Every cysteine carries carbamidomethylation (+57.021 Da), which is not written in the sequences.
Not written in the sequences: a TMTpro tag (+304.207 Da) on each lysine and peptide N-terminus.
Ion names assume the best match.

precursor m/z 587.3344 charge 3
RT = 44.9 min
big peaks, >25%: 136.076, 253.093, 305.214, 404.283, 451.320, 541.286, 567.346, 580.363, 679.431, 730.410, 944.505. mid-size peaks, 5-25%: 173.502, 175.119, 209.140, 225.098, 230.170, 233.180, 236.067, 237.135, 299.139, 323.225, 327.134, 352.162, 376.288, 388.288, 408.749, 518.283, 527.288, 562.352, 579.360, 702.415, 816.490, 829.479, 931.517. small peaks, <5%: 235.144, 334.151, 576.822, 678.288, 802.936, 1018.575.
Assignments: 451.320 [y1], 580.363 [y2], 679.431 [y3], 816.490 [y4], 408.749 [y4^2+], 931.517 [y5], 404.283 [b1], 567.346 [b2], 730.410 [b3], 829.479 [b4], 944.505 [b5], 541.286 [b6^2+], 562.352 [y2-H2O], 376.288 [a1], 702.415 [a3], 209.140 [internal HV-CO], 225.098 [internal DH-CO], 237.135 [internal HV], 253.093 [internal DH], 299.139 [internal YY-CO], 327.134 [internal YY], 352.162 [internal VDH], 136.076 [imm Y], 305.214 [whole tag]
Peptide: VYYVDHVEK (99%)
Mods: only the fixed ones | Precursor mass error: +0.7 ppm | Bond coverage: 8 of 8 | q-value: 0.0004 | Observed mass: 1758.981 Da | Stretches of unproven order: none

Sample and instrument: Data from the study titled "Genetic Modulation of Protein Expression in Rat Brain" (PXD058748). The sample is from Rattus norvegicus. Conditions of this sample: material: whole brain. Enzymatic digestion was performed using trypsin. Acquisition details: instrument Orbitrap Fusion, fragmentation HCD.